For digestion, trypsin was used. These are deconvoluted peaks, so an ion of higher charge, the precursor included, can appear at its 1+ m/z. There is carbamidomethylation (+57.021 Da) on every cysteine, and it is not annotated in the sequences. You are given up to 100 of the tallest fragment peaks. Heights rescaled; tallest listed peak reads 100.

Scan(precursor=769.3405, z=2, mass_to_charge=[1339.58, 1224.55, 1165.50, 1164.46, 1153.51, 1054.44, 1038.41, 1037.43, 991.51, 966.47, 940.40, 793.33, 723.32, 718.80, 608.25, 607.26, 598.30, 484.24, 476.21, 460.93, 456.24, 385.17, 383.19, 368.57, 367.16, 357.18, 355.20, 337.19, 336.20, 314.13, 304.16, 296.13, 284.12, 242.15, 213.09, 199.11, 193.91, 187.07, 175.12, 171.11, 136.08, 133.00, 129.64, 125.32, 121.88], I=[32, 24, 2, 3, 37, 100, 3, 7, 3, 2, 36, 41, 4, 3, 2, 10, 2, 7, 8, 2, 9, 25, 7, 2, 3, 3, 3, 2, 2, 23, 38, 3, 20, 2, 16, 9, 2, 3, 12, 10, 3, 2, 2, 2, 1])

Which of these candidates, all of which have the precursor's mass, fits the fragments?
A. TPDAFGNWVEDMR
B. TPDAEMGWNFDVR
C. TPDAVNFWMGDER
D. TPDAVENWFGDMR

Answer: C
Series b and y, matched ions: 8 for A, 8 for B, 14 for C and 10 for D.

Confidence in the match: 99%
Fragment matches: 175.12 = y1, 304.16 = y2, 476.21 = y4, 607.26 = y5, 793.33 = y6, 940.40 = y7, 1054.44 = y8, 1153.51 = y9, 1224.55 = y10, 1339.58 = y11, 199.11 = b2, 314.13 = b3, 385.17 = b4, 484.24 = b5, 1037.43 = y8-NH3, 296.13 = b3-H2O, 367.16 = b4-H2O, 171.11 = a2, 357.18 = a4, 456.24 = a5, 187.07 = int(DA), 213.09 = int(PD), 284.12 = int(PDA), 383.19 = int(PDAV)